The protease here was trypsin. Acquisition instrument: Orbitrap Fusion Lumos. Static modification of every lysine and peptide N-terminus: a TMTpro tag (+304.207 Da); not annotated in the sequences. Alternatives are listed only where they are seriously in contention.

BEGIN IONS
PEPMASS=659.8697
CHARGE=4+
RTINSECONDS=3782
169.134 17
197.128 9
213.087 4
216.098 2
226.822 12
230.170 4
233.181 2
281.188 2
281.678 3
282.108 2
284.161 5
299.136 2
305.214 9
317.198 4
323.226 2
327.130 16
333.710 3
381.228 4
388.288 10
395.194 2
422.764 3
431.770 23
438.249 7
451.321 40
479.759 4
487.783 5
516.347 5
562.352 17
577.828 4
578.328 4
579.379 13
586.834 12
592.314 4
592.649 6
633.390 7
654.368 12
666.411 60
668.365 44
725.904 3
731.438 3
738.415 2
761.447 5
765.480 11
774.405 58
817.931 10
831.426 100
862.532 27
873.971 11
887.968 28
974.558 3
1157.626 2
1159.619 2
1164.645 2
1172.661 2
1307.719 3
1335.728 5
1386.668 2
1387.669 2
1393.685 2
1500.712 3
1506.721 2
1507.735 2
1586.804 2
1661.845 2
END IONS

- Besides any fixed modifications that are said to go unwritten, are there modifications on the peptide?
  No modification to report.

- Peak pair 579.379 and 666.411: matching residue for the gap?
  The gap comes to 87.032. The residue that fits is serine (S), residue mass 87.032.

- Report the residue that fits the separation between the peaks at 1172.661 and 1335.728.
  It works out to 163.067, which fits tyrosine (Y) (residue mass 163.063).

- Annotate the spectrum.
  169.13 (internal PV-CO); 197.13 (internal PV); 213.09 (internal PD); 216.10 (internal SQ); 281.68 (y2-NH3^2+); 284.16 (internal PVS); 305.21 (whole tag); 327.13 (internal PDN); 333.71 (y3^2+); 422.76 (y5-H2O^2+); 431.77 (y5^2+); 451.32 (y1); 562.35 (y2-NH3); 577.83 (b8-H2O^2+); 578.33 (b8-H2O^2+ M+1); 579.38 (y2); 586.83 (b8^2+); 666.41 (y3); 668.37 (b9^2+); 765.48 (y4); 774.41 (b11^2+); 831.43 (b12^2+); 862.53 (y5); 887.97 (b13^2+); 1172.66 (b8); 1335.73 (b9); 1661.85 (b12)

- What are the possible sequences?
  EAARPEITYPDNLPVSQK (confidence 0.99)

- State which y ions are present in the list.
  y1, y2, y3, y4 and y5.

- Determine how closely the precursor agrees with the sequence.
  Since the calculated m/z is 659.8689, the error works out to +1.1 ppm.

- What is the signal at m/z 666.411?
  What appears at m/z 666.411 is y3, namely the last 3 residues (SQK), charge 1+.

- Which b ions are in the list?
  b8, b9, b11, b12 and b13.